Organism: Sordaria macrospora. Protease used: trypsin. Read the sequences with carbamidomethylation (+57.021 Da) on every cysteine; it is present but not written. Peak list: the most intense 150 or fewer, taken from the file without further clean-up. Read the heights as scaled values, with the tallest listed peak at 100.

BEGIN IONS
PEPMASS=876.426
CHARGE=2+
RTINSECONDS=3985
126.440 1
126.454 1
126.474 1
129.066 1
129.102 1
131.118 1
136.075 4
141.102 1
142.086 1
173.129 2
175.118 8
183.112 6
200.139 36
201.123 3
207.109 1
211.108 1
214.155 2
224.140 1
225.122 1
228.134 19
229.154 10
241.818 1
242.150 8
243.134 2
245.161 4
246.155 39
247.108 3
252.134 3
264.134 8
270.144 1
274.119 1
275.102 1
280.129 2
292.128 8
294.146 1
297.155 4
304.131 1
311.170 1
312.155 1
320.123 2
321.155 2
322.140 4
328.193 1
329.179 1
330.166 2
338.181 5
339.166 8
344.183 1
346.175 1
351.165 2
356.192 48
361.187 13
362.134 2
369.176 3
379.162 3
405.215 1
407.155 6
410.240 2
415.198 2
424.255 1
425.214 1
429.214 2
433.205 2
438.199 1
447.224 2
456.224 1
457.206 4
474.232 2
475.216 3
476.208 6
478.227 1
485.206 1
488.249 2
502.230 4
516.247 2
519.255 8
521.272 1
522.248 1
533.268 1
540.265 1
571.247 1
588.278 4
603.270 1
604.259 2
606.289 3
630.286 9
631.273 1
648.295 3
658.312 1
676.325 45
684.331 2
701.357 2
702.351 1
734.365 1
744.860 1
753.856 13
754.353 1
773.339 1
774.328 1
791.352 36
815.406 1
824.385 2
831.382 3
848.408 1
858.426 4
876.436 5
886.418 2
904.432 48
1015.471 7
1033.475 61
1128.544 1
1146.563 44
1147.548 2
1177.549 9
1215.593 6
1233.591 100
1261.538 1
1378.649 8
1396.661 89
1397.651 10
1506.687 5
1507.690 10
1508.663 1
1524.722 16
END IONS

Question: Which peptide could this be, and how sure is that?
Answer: NLQYSLELDSLDDAR (99%)

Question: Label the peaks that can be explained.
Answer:
* 136.075 = Imm-Y
* 173.129 = int(SL-CO)
* 175.118 = y1
* 183.112 = int(SL-H2O)
* 200.139 = a2
* 201.123 = int(SL)
* 211.108 = b2-NH3
* 214.155 = int(LQ-CO)
* 225.122 = int(LE-H2O)
* 228.134 = b2
* 242.150 = int(LQ)
* 243.134 = int(LE)
* 246.155 = y2
* 264.134 = int(QY-CO)
* 292.128 = int(QY)
* 312.155 = int(SLE-H2O)
* 328.193 = a3
* 330.166 = int(SLE)
* 338.181 = b3-H2O
* 339.166 = b3-NH3
* 356.192 = b3
* 361.187 = y3
* 379.162 = int(QYS)
* 405.215 = int(LQY)
* 476.208 = y4
* 502.230 = b4-NH3
* 519.255 = b4
* 588.278 = b5-H2O
* 606.289 = b5
* 658.312 = y6-H2O
* 676.325 = y6
* 701.357 = b6-H2O
* 702.351 = b6-NH3
* 753.856 = y13-H2O++
* 754.353 = y13-H2O++ isotope
* 773.339 = y7-H2O
* 774.328 = y7-NH3
* 791.352 = y7
* 831.382 = b7-NH3
* 848.408 = b7
* 886.418 = y8-H2O
* 904.432 = y8
* 1015.471 = y9-H2O
* 1033.475 = y9
* 1128.544 = y10-H2O
* 1146.563 = y10
* 1215.593 = y11-H2O
* 1233.591 = y11
* 1378.649 = y12-H2O
* 1396.661 = y12
* 1506.687 = b13
* 1507.690 = y13-NH3
* 1524.722 = y13

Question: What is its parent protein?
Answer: CENP-V/GFA domain-containing protein (SMACR_03200, A0A8S9A4A1), residues 59 to 73.

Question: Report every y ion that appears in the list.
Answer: y1, y2, y3, y4, y6, y7, y8, y9, y10, y11, y12 and y13.